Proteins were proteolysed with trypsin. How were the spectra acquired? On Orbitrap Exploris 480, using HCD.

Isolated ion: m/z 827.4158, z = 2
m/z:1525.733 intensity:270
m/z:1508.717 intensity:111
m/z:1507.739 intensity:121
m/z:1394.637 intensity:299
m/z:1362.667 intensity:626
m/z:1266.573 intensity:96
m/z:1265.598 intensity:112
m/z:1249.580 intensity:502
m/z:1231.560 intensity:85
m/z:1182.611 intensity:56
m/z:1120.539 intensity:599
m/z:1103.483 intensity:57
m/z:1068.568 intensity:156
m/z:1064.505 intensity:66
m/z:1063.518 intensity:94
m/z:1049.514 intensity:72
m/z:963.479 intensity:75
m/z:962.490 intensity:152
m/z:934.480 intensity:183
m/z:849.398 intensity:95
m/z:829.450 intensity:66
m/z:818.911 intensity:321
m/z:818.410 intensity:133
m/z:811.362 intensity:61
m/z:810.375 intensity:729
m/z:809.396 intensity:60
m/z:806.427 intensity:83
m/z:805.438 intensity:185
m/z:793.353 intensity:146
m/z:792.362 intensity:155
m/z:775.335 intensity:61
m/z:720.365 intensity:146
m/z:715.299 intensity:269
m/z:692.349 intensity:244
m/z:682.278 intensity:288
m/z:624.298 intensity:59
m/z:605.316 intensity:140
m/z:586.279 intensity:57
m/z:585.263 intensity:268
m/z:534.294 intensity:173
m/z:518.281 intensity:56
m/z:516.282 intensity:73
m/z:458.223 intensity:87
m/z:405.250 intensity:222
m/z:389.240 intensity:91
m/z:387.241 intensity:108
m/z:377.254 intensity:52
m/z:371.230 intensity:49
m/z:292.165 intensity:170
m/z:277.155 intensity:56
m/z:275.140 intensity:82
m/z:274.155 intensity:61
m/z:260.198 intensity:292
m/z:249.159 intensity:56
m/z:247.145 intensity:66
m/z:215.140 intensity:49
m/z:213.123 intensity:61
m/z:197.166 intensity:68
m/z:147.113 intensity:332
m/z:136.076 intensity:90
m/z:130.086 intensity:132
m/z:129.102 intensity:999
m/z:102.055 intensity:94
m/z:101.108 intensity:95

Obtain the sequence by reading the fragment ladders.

Precursor m/z 827.4158 at 2+ works out to 1652.817 Da neutral mass.

Reading from the C-terminal end, the y series starts at water plus a proton (19.018):
y1 147.113: +128.095 = K
y2 260.198: +113.085 = L/I
y3 389.240: +129.042 = E
y4 518.281: +129.041 = E
y5 605.316: +87.035 = S
y6 692.349: +87.033 = S
y7 805.438: +113.089 = L/I
y8 934.480: +129.042 = E
y9 1063.518: +129.038 = E
y10 1120.539: +57.021 = G
y11 1249.580: +129.041 = E
y12 1362.667: +113.087 = L/I
y13 1525.733: +163.066 = Y
Going from the last y ion to the whole peptide (MH+): 128.09 = K

Here is the b series, read from the N-terminus and starting from a proton (1.007):
b2 292.165: +291.158 = a gap, perhaps K + Y
b3 405.250: +113.085 = L/I
b4 534.294: +129.044 = E
b(n) 720.365: +186.071 = a gap, perhaps W, or A + D, or E + G
b(n) 849.398: +129.033 = E
b(n) 962.490: +113.092 = L/I
b(n) 1049.514: +87.024 = S
b(n) 1265.598: +216.084 = a gap, perhaps C + L/I, or D + T, or E + S
b(n) 1394.637: +129.039 = E
Subtracting water and the last b ion from MH+: 241.18 = a gap, perhaps K + L/I

Record: peptide KYLEGEELSSEEIK, matched; mass 1652.814 Da, calculated. Caveat: nothing in these steps tells L from I.

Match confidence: 99%
Matched peaks: 101.108 (a1), 102.055 (imm(E)), 129.102 (y1-H2O), 130.086 (y1-NH3), 136.076 (imm(Y)), 147.113 (y1), 249.159 (int. YL-CO), 260.198 (y2), 274.155 (b2-H2O), 275.140 (b2-NH3), 277.155 (int. YL), 292.165 (b2), 371.230 (y3-H2O), 377.254 (a3), 387.241 (b3-H2O), 389.240 (y3), 405.250 (b3), 516.282 (b4-H2O), 518.281 (y4), 534.294 (b4), 605.316 (y5), 624.298 (b11-H2O++), 692.349 (y6), 720.365 (b6), 805.438 (y7), 818.410 (prec-H2O++), 818.911 (prec-NH3++), 849.398 (b7), 934.480 (y8), 962.490 (b8), 1049.514 (b9), 1063.518 (y9), 1120.539 (y10), 1231.560 (y11-H2O), 1249.580 (y11), 1265.598 (b11), 1362.667 (y12), 1394.637 (b12), 1508.717 (y13-NH3), 1525.733 (y13)